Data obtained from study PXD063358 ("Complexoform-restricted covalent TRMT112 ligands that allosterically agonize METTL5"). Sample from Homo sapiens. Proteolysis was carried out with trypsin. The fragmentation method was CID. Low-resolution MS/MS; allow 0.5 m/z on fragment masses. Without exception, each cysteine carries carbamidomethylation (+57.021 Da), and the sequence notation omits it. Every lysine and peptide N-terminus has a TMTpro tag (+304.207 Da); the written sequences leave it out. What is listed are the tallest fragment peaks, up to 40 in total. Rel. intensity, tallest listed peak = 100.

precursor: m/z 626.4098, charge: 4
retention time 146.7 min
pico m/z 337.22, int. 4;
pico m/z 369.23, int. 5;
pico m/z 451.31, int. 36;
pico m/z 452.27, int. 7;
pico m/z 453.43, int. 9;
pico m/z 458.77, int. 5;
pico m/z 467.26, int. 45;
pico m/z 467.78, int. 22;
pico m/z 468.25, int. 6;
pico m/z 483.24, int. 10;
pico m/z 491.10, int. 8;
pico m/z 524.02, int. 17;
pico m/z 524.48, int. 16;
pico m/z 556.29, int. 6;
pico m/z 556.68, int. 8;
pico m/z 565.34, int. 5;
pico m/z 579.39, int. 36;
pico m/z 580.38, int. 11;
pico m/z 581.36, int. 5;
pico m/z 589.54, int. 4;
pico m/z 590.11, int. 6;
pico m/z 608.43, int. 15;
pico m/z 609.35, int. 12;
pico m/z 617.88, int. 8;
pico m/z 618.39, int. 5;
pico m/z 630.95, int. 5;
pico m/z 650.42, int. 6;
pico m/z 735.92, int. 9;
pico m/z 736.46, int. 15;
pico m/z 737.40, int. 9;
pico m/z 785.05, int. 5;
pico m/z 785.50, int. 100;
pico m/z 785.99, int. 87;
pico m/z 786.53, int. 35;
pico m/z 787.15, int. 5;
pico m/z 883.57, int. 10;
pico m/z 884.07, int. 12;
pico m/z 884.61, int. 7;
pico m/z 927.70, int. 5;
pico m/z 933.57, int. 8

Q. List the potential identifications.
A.
1) LKLPSIPLVPVSAQK, 99%

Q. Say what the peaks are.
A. 451.31 -> y1; 579.39 -> y2; 650.42 -> y3; 369.23 -> y4++; 933.57 -> y6; 467.26 -> y6++; 630.95 -> b6++; 736.46 -> b8++; 785.50 -> b9++; 884.07 -> b11++; 452.27 -> y1 M+1; 580.38 -> y2 M+1

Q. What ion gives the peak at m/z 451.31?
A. The identity of the m/z 451.31 peak is y1: the last residue (K), charge 1+.

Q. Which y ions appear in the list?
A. y1, y2, y3, y4 and y6.

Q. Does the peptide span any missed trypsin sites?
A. 1, located after K2.

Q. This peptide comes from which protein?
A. Mitochondrial import receptor subunit TOM34 (TOMM34, Q15785), residues 142 to 156.